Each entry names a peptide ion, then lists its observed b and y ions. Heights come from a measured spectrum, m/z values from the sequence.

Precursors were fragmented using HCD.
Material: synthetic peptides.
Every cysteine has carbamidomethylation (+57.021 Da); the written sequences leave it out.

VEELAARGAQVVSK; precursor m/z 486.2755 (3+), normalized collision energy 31
147.113 11 y1
229.118 29 b2
234.145 30 y2
333.213 12 y3
358.161 6 b3
432.282 3 y4
458.272 8 y9++
471.245 1 b4
493.791 20 y10++
513.272 4 b10++
550.333 32 y11++
560.340 1 y5
562.807 1 b11++
614.854 100 y12++
679.375 83 y13++
688.399 2 y7
1025.537 8 b10
1124.606 7 b11

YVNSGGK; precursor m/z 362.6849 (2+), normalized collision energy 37
147.113 39 y1
204.134 60 y2
261.156 83 y3
263.139 5 b2
348.188 100 y4
462.231 58 y5
561.299 23 y6

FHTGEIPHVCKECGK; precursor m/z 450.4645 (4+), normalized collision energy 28
147.113 5 y1
204.134 4 y2
285.135 54 b2
286.627 1 b5++
339.825 2 y8+++
364.165 10 y3
372.176 31 y9+++
386.182 4 b3
391.170 4 y6++
409.871 4 y10+++
436.217 2 b11+++
440.704 13 y7++
443.204 2 b4
460.225 3 b8++
471.892 2 y12+++
493.208 6 y4
505.575 15 y13+++
509.234 33 y8++
551.261 10 y14+++
551.582 9 b14+++
557.760 100 y9++
572.246 26 b5
589.774 3 b10++
614.302 12 y10++
621.302 4 y5
678.824 10 y11++
685.330 6 b6
707.334 28 y12++
781.333 8 y6
880.402 8 y7
1017.460 2 y8
1114.513 2 y9

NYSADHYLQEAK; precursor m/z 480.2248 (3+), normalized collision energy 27
147.113 8 y1
218.150 18 y2
278.114 9 b2
347.193 4 y3
376.203 2 y6++
444.732 13 y7++
475.251 10 y4
502.246 16 y8++
537.764 43 y9++
581.280 100 y10++
588.335 11 y5
662.812 22 y11++
751.398 11 y6
888.457 3 y7
1003.484 2 y8

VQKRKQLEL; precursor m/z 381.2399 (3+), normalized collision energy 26
132.102 33 y1
228.134 10 b2
261.145 2 y2
384.746 6 b6++
393.745 2 y6++
441.288 24 b7++
457.793 33 y7++
505.809 100 b8++
521.822 53 y8++
768.484 2 b6